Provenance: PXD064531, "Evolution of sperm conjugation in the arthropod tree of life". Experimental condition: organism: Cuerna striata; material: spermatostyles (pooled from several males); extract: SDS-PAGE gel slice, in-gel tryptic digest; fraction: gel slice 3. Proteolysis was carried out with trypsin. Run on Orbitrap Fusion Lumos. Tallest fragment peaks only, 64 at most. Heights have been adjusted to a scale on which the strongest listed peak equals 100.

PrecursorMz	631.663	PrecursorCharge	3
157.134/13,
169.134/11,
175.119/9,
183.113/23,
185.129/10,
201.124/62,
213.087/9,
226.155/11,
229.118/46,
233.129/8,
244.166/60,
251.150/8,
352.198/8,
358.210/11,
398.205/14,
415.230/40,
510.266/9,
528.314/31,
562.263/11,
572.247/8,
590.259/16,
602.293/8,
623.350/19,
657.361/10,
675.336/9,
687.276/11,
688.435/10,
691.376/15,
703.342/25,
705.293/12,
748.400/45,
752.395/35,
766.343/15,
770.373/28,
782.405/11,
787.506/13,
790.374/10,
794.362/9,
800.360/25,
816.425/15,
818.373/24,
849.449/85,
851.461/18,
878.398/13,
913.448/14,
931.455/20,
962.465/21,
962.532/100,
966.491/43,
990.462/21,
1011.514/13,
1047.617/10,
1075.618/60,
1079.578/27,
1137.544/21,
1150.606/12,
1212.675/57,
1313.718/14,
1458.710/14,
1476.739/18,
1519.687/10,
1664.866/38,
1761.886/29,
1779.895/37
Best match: LDTSYTHLLTGYIGNPK
Reliability: very strong, 99%
Mods: none
Theoretical neutral mass: 1891.9680 Da
Explained intensity: 60%
Bonds covered: 14 of 16
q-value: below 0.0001
Neutral mass: 1891.967 Da
Order taken from the database: S4-Y5, P16-K17
Explained peaks:
m/z 201.124: a2+
m/z 226.155: y2-H2O+
m/z 229.118: b2+
m/z 244.166: y2+
m/z 251.150: int HL
m/z 352.198: int THL
m/z 358.210: y3+
m/z 398.205: y4-NH3+
m/z 415.230: y4+
m/z 528.314: y5+
m/z 657.361: y12++
m/z 691.376: y6+
m/z 748.400: y7+
m/z 782.405: y14++
m/z 790.374: a7+
m/z 800.360: b7-H2O+
m/z 818.373: b7+
m/z 849.449: y8+
m/z 913.448: b8-H2O+
m/z 931.455: b8+
m/z 962.532: y9+
m/z 1075.618: y10+
m/z 1212.675: y11+
m/z 1313.718: y12+
m/z 1664.866: y15+
m/z 1761.886: y16-H2O+
m/z 1779.895: y16+
Probably mixed in: LALDVEIATYR/2 at m/z 632.35, with y1+ 175.119, b2+ 185.129, y4+ 510.266, y5+ 623.350, y6+ 752.395, y7+ 851.461, y8+ 966.491, y9+ 1079.578, y10+ 1150.606